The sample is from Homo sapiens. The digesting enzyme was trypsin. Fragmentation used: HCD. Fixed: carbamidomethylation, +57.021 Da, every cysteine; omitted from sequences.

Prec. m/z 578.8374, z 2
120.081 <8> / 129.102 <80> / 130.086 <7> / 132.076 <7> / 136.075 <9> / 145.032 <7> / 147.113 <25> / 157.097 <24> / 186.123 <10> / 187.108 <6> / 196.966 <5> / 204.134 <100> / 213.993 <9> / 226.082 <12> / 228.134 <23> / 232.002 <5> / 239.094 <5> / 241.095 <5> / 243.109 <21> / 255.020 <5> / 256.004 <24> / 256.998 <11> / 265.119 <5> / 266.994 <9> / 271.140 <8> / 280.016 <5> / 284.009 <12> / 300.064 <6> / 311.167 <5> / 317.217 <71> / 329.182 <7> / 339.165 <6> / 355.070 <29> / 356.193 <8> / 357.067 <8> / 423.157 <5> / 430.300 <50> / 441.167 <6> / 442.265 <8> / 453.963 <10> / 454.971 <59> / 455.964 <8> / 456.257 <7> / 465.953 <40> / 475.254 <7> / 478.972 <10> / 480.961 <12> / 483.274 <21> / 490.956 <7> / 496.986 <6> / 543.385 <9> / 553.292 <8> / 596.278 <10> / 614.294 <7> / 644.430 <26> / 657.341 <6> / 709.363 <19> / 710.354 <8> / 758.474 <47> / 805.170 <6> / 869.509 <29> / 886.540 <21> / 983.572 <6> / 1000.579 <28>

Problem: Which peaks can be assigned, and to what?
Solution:
204.13 y2
129.10 a1
317.22 y3
430.30 y4
758.47 y7
869.51 y8-NH3
1000.58 y9
644.43 y6
147.11 y1
157.10 b1
886.54 y8
243.11 int. NQ
709.36 b6-H2O
596.28 b5-H2O
186.12 y2-H2O
543.39 y5
442.27 int. NTLL
710.35 b6-NH3
271.14 b2
130.09 y1-NH3
614.29 b5
329.18 int. NTL
187.11 y2-NH3

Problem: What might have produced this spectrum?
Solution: (+43.01)-LNQNTLLLGK
Probability: 0.99

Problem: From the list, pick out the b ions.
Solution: b1, b2 and b5.